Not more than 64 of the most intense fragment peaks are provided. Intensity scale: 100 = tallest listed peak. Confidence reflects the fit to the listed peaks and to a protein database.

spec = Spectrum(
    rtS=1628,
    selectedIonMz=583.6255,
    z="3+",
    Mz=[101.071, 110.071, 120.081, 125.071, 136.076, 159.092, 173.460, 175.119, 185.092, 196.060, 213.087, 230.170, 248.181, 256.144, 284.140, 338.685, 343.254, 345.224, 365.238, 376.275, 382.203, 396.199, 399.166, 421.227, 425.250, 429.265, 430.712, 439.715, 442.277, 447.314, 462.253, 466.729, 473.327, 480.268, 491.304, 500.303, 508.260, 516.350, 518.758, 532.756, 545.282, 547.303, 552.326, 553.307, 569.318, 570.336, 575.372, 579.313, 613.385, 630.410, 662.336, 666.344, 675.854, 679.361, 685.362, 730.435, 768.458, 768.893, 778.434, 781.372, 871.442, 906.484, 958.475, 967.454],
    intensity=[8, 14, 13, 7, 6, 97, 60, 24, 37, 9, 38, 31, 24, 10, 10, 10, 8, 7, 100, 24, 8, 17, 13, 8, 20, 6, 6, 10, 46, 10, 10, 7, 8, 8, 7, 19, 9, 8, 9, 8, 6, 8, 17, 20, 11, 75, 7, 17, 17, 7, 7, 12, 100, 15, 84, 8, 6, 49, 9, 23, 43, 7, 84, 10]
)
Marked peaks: [(175.119, "y1 +R"), (345.224, "y3 +GL"), (442.277, "y4 +P"), (570.336, "y5 +Q"), (685.362, "y6 +D"), (871.442, "y7 +W"), (958.475, "y8 +S"), (425.250, "y4-NH3"), (553.307, "y5-NH3"), (101.071, "immonium Q"), (136.076, "immonium Y"), (159.092, "immonium W"), (230.170, "intact tag")]
Sequence: (+229.16)-DPWYSWDQPGLR, secure
Mods: a TMT 6/10/11-plex tag on the N-terminus
Calculated mass: 1747.8521 Da
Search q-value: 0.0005
Taxon: Homo sapiens
Precursor neutral mass: 1747.855 Da
Stretches of unproven order: D1-Y4, G10-L11

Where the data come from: Source organism: Homo sapiens. The sample: material: sperm from semen; clinical group: normal. The digesting enzyme was trypsin. Precursors were fragmented using HCD; instrument: Orbitrap Fusion.